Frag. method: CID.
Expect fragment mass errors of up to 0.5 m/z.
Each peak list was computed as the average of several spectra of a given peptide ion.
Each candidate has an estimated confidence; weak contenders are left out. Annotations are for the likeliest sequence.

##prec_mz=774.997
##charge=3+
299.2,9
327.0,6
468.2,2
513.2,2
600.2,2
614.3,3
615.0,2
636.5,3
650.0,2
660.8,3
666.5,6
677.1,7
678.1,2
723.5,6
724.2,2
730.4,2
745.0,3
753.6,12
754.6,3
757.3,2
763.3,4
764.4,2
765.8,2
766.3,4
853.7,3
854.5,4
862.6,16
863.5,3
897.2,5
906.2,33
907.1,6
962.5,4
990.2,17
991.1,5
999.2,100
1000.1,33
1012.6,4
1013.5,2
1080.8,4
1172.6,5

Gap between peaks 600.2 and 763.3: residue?
gap=163.1; residue=tyrosine (Y); residue mass=163.1

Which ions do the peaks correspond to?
[(962.5, "y8"), (614.3, "y10^2 +HQ"), (650.0, "y11^2 +A"), (723.5, "y12^2 +F"), (862.6, "y14^2 +YD"), (906.2, "y15^2 +S"), (999.2, "y16^2 +W"), (327.0, "b2 +YY"), (513.2, "b3 +W"), (600.2, "b4 +S"), (763.3, "b5 +Y"), (990.2, "y16-18^2"), (299.2, "a2")]

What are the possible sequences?
YYWSYDFAHQPTQAEC[Carbamidomethyl]EK (99%)